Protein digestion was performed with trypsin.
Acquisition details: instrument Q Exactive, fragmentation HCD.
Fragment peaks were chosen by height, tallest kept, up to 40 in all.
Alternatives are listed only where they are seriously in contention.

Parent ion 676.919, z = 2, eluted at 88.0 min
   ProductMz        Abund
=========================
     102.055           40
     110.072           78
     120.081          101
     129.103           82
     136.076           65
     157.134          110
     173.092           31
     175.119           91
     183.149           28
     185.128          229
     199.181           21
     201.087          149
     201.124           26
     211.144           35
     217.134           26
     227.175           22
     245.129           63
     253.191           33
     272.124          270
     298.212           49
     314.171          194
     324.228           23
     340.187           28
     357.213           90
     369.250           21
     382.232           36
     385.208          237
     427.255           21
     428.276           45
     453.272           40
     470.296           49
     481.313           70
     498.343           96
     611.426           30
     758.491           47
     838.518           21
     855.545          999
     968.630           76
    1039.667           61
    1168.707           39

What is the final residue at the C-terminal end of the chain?
R, that is, arginine.

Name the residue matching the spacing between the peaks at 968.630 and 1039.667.
The difference is 71.037, which corresponds to alanine (A), residue mass 71.037.

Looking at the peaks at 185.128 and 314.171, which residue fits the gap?
The gap amounts to 129.043; the matching residue is glutamate (E) at residue mass 129.043.

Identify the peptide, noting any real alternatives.
IAEALPFLPLLR (very strong, 99%)

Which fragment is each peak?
[(855.545, "y7"), (272.124, "int(AEA)"), (385.208, "b4"), (185.128, "b2"), (314.171, "b3"), (201.087, "int(AE)"), (157.134, "a2"), (120.081, "Imm-F"), (498.343, "y4"), (175.119, "y1"), (357.213, "a4"), (968.630, "y8"), (481.313, "y4-NH3"), (245.129, "int(PF)"), (1039.667, "y9"), (758.491, "y6"), (428.276, "y7++"), (102.055, "Imm-E"), (1168.707, "y10"), (211.144, "int(LP)"), (173.092, "int(AE-CO)"), (611.426, "y5"), (183.149, "int(LP-CO)"), (217.134, "int(PF-CO)"), (324.228, "int(LPL)"), (227.175, "int(LL)"), (838.518, "y7-NH3"), (199.181, "int(LL-CO)")]

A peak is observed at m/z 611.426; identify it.
What appears at m/z 611.426 is y5, namely the last 5 residues (LPLLR), charge 1+.